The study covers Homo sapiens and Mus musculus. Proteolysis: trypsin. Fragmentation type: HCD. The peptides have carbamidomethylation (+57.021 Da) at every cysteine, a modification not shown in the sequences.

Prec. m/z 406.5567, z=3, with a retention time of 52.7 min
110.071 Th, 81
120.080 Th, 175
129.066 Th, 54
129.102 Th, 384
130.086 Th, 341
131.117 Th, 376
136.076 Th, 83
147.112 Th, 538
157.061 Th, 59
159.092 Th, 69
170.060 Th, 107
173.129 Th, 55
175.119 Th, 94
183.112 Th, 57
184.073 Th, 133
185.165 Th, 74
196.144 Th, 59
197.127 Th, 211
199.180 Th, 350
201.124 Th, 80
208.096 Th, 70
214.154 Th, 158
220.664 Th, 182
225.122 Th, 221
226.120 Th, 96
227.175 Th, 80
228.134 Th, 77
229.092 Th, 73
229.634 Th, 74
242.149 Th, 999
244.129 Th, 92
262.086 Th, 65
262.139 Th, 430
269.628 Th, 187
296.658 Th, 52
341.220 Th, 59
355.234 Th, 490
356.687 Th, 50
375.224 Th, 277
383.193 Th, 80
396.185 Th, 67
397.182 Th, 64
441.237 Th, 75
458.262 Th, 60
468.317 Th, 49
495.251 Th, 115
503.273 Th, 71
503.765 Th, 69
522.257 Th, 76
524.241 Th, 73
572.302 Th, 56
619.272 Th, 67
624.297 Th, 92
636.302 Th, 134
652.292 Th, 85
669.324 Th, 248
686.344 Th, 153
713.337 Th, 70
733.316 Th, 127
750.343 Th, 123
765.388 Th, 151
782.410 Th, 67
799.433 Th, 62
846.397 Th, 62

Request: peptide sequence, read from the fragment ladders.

The precursor appears at m/z 406.5567 with charge 3+; its neutral mass is 1216.648 Da.

y series from the C-terminal end, starting value H2O + H+ (19.018):
y1 147.112: +128.094 = K
y2 262.139: +115.027 = D
y3 375.224: +113.085 = L/I
y4 522.257: +147.033 = M(+15.99)
y5 636.302: +114.045 = N
y6 750.343: +114.041 = N
From: last y ion; to: whole peptide (MH+); difference: 467.31 = unidentified residues

b ladder from the N-terminus, baseline proton = 1.007:
b2 242.149: +241.142 = a gap that could be L/I + Q
b3 355.234: +113.085 = L/I
b4 468.317: +113.083 = L/I

That gives <gap 241.142>LLNNM[+15.9949]LDK; these steps do not settle the rest. Mass does not tell L from I, so L stands for either.

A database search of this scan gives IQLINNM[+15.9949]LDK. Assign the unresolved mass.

241.142 Da is IQ, whose residues add up to 241.143.
Calculated mass 1216.649 Da; observed 1216.648 Da.

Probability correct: 0.99
Peaks accounted for:
ion	m/z
y1-H2O	129.102
y1-NH3	130.086
y1	147.112
int(LI-CO)	199.180
a2	214.154
b2-NH3	225.122
int(LI)	227.175
int(IN)	228.134
int(NN)	229.092
b2	242.149
y2-H2O	244.129
int(NM[+15.9949])	262.086
y2	262.139
int(LIN)	341.220
b3	355.234
y3	375.224
y4-CH4SO	458.262
b4	468.317
y4	522.257
y5-CH4SO	572.302
y5-NH3	619.272
y5	636.302
y6-CH4SO	686.344
y6-NH3	733.316
y6	750.343
y7-CH4SO	799.433
y7-NH3	846.397